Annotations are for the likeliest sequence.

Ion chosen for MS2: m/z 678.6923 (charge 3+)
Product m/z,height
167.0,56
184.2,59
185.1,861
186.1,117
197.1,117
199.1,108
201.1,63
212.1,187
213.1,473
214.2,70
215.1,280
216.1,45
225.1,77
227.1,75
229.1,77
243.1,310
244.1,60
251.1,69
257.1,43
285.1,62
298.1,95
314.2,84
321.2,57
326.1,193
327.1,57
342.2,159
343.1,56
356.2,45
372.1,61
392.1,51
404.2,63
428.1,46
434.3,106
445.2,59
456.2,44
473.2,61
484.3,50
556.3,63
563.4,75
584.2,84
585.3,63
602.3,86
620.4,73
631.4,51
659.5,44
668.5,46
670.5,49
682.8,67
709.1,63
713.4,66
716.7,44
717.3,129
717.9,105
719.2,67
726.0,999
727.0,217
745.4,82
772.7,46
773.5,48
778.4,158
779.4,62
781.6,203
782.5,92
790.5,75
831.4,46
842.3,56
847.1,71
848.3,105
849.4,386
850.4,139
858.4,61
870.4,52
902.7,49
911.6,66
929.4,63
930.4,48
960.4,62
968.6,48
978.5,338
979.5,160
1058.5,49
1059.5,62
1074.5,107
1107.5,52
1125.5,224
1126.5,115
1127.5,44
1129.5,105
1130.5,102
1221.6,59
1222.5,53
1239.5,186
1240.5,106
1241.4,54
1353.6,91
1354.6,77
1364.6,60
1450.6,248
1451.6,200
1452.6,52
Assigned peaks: {"321.2": "y2", "434.3": "y3", "778.4": "y6", "849.4": "y7", "978.5": "y8", "1125.5": "y9", "1239.5": "y10", "1353.6": "y11", "1450.6": "y12", "726.0": "y12 2+", "790.5": "y13 2+", "847.1": "y14 2+", "911.6": "y15 2+", "213.1": "b2", "342.2": "b3", "831.4": "y7-H2O", "1107.5": "y9-H2O", "1221.6": "y10-H2O", "848.3": "b15-H2O 2+", "185.1": "a2", "314.2": "a3", "556.3": "a5", "584.2": "b5 or b10-H2O 2+", "717.3": "y12-NH3 2+ or y12-H2O 2+", "779.4": "y6 M+1", "850.4": "y7 M+1", "979.5": "y8 M+1", "1126.5": "y9 M+1", "1222.5": "y10-H2O M+1", "1240.5": "y10 M+1", "1354.6": "y11 M+1", "1451.6": "y12 M+1"}
Ranked matches:
1) VLELEPNNFEATNELR(+10)K(+8) (confidence 99%)
Modified residues: a heavy SILAC label on R16 and a heavy SILAC label on K17; Calculated monoisotopic mass: 2033.0548 Da; From protein: RNA polymerase II-associated protein 3 (RPAP3, Q9H6T3); Location: 227-243; Organism: Homo sapiens; Observed mass: 2033.055 Da

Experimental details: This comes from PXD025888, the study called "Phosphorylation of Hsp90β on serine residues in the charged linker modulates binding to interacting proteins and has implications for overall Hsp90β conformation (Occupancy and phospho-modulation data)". Species sampled: Homo sapiens. Source instrument: Orbitrap Fusion. Expect fragment mass errors of up to 0.5 m/z.